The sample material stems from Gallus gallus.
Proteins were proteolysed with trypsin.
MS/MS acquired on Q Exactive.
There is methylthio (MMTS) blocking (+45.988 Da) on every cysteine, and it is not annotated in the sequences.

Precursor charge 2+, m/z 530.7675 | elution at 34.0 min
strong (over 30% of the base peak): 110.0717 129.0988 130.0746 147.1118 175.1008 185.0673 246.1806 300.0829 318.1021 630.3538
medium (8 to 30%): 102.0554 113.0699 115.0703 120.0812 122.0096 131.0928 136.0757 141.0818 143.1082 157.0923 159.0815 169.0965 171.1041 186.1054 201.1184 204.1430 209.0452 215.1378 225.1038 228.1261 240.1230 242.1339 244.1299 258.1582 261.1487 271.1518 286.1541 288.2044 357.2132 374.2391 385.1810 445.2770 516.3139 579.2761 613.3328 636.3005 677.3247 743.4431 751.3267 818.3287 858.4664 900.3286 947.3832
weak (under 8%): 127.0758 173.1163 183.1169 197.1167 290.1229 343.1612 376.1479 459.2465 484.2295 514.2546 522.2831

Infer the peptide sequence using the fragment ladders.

The precursor appears at m/z 530.7675 with charge 2+; its neutral mass is 1059.520 Da.

Starting from water plus a proton (19.018), the y series reads from the C-terminus:
y1 147.1118: +128.0940 = K
y2 246.1806: +99.0688 = V
y3 374.2391: +128.0585 = Q
y4 445.2770: +71.0379 = A
y5 516.3139: +71.0369 = A
y6 630.3538: +114.0399 = N
y7 743.4431: +113.0893 = L/I
y8 858.4664: +115.0233 = D
From the last y ion to the intact peptide (MH+): 202.06 = possibly A + M, or D + S

Partial sequence: [202.06]DLNAAQVK. Leu and Ile weigh the same, so both are written L.

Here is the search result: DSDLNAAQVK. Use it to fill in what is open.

DS weighs 202.059, for the gap of 202.06.
Total: 1059.520 Da calculated, 1059.520 Da from the precursor.

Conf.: 0.99
Annotation:
147.1118	y1+
246.1806	y2+
374.2391	y3+
445.2770	y4+
516.3139	y5+
630.3538	y6+
743.4431	y7+
858.4664	y8+
357.2132	y3-NH3+
613.3328	y6-NH3+
300.0829	b3-H2O+
343.1612	internal DLN
385.1810	internal NAAQ